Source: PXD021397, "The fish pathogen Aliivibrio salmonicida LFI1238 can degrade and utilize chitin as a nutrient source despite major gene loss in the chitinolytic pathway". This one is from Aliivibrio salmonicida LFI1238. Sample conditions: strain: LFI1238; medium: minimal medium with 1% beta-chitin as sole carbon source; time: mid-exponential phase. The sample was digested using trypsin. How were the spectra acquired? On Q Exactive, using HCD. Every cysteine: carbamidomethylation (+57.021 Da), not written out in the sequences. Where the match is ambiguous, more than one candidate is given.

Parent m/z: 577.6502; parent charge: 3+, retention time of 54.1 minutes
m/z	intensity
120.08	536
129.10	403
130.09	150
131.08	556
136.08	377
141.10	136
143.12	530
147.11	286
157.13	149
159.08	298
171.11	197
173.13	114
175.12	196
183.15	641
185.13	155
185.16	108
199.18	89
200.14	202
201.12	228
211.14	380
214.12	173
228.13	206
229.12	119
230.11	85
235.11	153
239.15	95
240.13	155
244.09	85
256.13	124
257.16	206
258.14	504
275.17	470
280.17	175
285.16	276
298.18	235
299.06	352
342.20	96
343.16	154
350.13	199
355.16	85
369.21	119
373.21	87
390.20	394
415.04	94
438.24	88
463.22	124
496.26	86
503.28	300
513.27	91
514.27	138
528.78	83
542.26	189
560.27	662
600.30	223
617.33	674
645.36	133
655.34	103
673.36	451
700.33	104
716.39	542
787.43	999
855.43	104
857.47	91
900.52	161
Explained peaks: y1 = 147.11, y2 = 275.17, y3 = 390.20, y4 = 503.28, y5 = 617.33, y6 = 716.39, y7 = 787.43, y8 = 900.52, b2 = 159.08, b3 = 256.13, b4 = 369.21, y1-H2O = 129.10, y1-NH3 = 130.09, y2-H2O = 257.16, y2-NH3 = 258.14, y5-NH3 = 600.30, y12-NH3^2+ = 673.36, b5-H2O = 438.24, b7-H2O = 700.33, a2 = 131.08, a3 = 228.13, int(AV-CO) = 143.12, int(IA-CO) = 157.13, int(AV) = 171.11, int(IS-CO) = 173.13, int(PI-CO) = 183.15, int(IA) = 185.13, int(IS) = 201.12, int(PI) = 211.14, int(VN) = 214.12, int(DL) = 229.12, int(SF) = 235.11, int(DQ) = 244.09, int(PIS-H2O) = 280.17, int(AVN) = 285.16, int(PIS) = 298.18, int(DLI) = 342.20, int(NLD) = 343.16, int(SFD) = 350.13, int(ISFD) = 463.22, int(PISFD) = 560.27, imm(F) = 120.08
ID: SAPISFDLIAVNLDQK
Match confidence: 99%
Runners-up: none found
Modified residues: none
Chemical formula: C78H127N19O25
Calculated monoisotopic mass: 1729.9251 Da
Matched intensity: 80%
Bonds covered: 11 of 15
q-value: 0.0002
Protein match: tRNA-cytidine(32) 2-sulfurtransferase (ttcA, B6ELU0)
Observed mass: 1729.929 Da
Order taken from the database: S1-A2, S5-L8